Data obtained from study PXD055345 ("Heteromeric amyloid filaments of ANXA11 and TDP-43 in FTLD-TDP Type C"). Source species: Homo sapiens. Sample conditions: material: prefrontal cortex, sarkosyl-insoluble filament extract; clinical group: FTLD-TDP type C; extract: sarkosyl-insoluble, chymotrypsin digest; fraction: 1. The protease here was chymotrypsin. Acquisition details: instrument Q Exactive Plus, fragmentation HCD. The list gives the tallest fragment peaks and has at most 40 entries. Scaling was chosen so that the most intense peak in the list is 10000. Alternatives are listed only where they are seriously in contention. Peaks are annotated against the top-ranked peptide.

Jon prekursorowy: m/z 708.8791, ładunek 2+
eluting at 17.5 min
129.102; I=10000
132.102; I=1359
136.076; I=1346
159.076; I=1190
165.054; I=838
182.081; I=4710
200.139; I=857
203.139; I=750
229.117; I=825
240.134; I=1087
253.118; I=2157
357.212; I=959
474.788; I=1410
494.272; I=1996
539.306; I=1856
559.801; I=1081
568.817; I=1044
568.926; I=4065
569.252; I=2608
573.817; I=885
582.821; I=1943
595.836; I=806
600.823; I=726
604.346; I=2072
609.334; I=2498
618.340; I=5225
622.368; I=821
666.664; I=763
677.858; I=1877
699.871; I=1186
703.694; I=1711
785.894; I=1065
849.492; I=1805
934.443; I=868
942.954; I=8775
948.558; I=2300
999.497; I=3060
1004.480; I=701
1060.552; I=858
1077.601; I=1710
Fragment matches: [(182.081, "y1+ +Y"), (253.118, "y2+ +A"), (357.212, "b3+ +KEV"), (494.272, "b4+ +H"), (622.368, "b5+ +K"), (849.492, "b7+ +QV"), (948.558, "b8+ +V"), (474.788, "b8++"), (1077.601, "b9+ +E"), (539.306, "b9++"), (582.821, "b10++ +S"), (618.340, "b11++ +A"), (240.134, "b2-H2O+"), (573.817, "b10-H2O++"), (609.334, "b11-H2O++"), (699.871, "precursor-H2O++"), (159.076, "internal SA"), (229.117, "internal EV"), (136.076, "imm. Y")]
Match: KEVHKQVVESAY [confident, 99%]
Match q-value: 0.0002
Protein match: L-lactate dehydrogenase A chain (LDHA, P00338)
Residues: 228-239
Species: Homo sapiens
Observed mass: 1415.744 Da
Stretches of unproven order: K1-V3, Q6-V7